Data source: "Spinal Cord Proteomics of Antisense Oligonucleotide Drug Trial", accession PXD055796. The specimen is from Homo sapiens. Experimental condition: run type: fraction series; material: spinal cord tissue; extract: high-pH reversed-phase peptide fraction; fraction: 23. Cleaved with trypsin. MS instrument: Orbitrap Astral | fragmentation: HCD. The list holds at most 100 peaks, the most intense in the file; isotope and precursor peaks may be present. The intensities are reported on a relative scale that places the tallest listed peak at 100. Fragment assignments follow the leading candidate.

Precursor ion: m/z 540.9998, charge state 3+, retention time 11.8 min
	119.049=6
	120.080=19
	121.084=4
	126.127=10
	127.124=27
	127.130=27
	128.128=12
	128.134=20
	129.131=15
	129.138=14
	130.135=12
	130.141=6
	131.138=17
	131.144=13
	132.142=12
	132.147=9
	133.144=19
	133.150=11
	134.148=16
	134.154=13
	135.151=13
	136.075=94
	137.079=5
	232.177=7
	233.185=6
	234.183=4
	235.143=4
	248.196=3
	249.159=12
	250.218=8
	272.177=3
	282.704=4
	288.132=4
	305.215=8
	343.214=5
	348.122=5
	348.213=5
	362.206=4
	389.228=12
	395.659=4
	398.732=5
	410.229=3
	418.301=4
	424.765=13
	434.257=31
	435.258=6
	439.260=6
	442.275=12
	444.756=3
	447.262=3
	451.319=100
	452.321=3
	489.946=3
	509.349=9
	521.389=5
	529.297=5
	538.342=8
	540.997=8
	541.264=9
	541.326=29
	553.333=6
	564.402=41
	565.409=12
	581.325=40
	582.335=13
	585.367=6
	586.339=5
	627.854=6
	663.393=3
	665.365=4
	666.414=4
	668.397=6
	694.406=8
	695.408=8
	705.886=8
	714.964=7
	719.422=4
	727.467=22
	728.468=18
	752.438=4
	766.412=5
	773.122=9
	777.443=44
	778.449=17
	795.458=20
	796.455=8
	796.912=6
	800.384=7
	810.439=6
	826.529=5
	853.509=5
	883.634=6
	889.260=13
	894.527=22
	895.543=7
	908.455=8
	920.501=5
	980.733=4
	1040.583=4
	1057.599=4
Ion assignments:
m/z 451.319: y_1
m/z 564.402: y_2
m/z 282.704: y_2++
m/z 727.467: y_3
m/z 826.529: y_4
m/z 434.257: b_1
m/z 581.325: b_2
m/z 694.406: b_3
m/z 795.458: b_4
m/z 894.527: b_5
m/z 1057.599: b_6
m/z 585.367: y_7-H2O++
m/z 777.443: b_4-H2O
m/z 553.333: a_2
m/z 666.414: a_3
m/z 540.997: prec+++
m/z 362.206: internal-FLT
m/z 120.080: imm(F)
m/z 136.075: imm(Y)
m/z 305.215: intact tag
m/z 126.127: reporter
m/z 127.124: reporter
m/z 127.130: reporter
m/z 128.128: reporter
m/z 128.134: reporter
m/z 129.131: reporter
m/z 129.138: reporter
m/z 130.135: reporter
m/z 130.141: reporter
m/z 131.138: reporter
m/z 131.144: reporter
m/z 132.142: reporter
m/z 132.147: reporter
m/z 133.144: reporter
m/z 133.150: reporter
m/z 134.148: reporter
m/z 134.154: reporter
m/z 135.151: reporter
m/z 121.084: imm(F) isotope
m/z 137.079: imm(Y) isotope
m/z 435.258: b_1 isotope
m/z 452.321: y_1 isotope
m/z 565.409: y_2 isotope
m/z 728.468: y_3 isotope
m/z 778.449: b_4-H2O isotope
m/z 796.455: b_4 isotope
Top hit: (tmtpro)-EFLTVYIK(tmtpro), confident, 99%
Modified residues: a TMTpro tag on the N-terminus and a TMTpro tag on K8; Elemental formula: C66[13C]14H127N11[15N]4O19; Explained intensity: 70%; Organism: Homo sapiens; Observed mass: 1619.978 Da